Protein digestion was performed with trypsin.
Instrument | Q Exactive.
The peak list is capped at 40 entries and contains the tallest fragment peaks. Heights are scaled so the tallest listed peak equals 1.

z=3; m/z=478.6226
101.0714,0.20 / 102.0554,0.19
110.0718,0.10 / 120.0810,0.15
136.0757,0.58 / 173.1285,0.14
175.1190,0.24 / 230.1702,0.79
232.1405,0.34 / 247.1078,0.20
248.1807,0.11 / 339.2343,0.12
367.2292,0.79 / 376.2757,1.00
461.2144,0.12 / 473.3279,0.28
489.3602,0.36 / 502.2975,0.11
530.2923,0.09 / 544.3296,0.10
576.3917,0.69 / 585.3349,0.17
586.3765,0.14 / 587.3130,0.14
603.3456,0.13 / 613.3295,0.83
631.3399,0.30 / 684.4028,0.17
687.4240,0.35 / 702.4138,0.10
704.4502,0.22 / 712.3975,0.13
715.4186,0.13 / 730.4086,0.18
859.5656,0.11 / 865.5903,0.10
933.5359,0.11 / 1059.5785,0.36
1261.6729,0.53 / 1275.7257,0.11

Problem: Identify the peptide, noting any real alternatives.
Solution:
  [+229.1629]-HYTVQSLK[+229.1629]	secure, 99%

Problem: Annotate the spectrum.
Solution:
mz,ion
376.2757,y1
489.3602,y2
576.3917,y3
704.4502,y4
367.2292,b1
530.2923,b2
631.3399,b3
730.4086,b4
687.4240,y4-NH3
613.3295,b3-H2O
712.3975,b4-H2O
339.2343,a1
502.2975,a2
603.3456,a3
702.4138,a4
101.0714,imm(Q)
110.0718,imm(H)
136.0757,imm(Y)
230.1702,intact tag

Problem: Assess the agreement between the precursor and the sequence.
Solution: +1.1 ppm, based on a calculated m/z of 478.6221.

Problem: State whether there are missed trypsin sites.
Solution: No, none.